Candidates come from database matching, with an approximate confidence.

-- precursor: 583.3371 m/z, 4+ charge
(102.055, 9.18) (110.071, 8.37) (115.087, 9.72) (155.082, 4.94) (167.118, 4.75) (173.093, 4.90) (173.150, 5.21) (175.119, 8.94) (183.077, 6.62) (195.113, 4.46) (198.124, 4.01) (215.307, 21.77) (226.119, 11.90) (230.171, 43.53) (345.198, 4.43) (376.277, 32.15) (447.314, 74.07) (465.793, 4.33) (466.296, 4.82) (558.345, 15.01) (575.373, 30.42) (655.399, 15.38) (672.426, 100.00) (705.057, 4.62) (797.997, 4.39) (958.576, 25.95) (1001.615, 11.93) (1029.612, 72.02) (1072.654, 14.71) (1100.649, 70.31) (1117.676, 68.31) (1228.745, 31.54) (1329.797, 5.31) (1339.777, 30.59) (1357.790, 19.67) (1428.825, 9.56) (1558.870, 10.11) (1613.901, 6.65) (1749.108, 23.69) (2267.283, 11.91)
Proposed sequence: (tmt)-KQNEAAK(tmt)EAETPQAK(tmt), 0.55; alternatively K(tmt)QNEAAK(tmt)EAETPQAK(tmt), 0.45
From protein: Nucleolar and coiled-body phosphoprotein 1 (NOLC1, Q14978)
Location: 587-601
Organism: Homo sapiens
Measured neutral mass: 2329.319 Da
Matched peaks under the best match: {"102.055": "immonium E", "198.124": "int. PQ-28", "226.119": "int. PQ", "230.171": "intact tag", "376.277": "y1", "447.314": "y2", "558.345": "y3-17", "575.373": "y3", "655.399": "y4-17", "672.426": "y4", "1228.745": "b7", "1329.797": "a8", "1339.777": "b8-18", "1357.790": "b8", "1428.825": "b9"}

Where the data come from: Sampled organism(s): Homo sapiens. Sample details: strain: iPSC line with NKX2-1 GFP and SFTPC tdTomato reporters; material: iPSC-derived alveolar epithelial type 2 cells; genotype: doxycycline-inducible KRAS G12D in AAVS1; extract: whole proteome; tmt mix: doxycycline vs vehicle. The peptides come from proteins digested with trypsin. Instrument: Q Exactive HF-X. Fragments with a clear isotope pattern were recalculated as singly charged ions.